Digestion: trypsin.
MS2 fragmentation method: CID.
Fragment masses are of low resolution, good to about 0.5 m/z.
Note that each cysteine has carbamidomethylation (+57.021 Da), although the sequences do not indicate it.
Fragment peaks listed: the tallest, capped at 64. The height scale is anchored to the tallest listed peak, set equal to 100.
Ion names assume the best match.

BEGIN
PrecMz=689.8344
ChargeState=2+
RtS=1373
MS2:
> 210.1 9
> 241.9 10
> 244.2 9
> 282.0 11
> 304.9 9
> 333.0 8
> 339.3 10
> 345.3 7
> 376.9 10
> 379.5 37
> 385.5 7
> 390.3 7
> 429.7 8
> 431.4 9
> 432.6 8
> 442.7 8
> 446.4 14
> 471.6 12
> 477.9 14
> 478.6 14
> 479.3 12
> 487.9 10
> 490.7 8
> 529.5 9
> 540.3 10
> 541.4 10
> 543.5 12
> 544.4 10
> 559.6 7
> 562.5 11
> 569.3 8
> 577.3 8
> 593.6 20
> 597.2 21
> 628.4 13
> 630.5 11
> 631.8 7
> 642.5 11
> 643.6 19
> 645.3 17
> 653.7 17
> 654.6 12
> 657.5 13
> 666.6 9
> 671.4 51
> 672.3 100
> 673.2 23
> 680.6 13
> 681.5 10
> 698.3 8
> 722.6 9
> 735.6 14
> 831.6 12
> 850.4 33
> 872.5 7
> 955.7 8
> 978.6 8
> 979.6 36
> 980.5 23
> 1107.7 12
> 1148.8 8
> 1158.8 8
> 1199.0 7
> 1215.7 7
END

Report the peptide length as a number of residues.
A total of 12 residues.

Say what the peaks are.
379.5	y3
979.6	y8
850.4	y7
980.5	y8 iso1
593.6	y5
478.6	y4
657.5	b6
1107.7	y9
244.2	a3
529.5	b5
722.6	y6
490.7	y8^2+

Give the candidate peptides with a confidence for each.
ASLQEQEDVFGR
Confidence: 0.99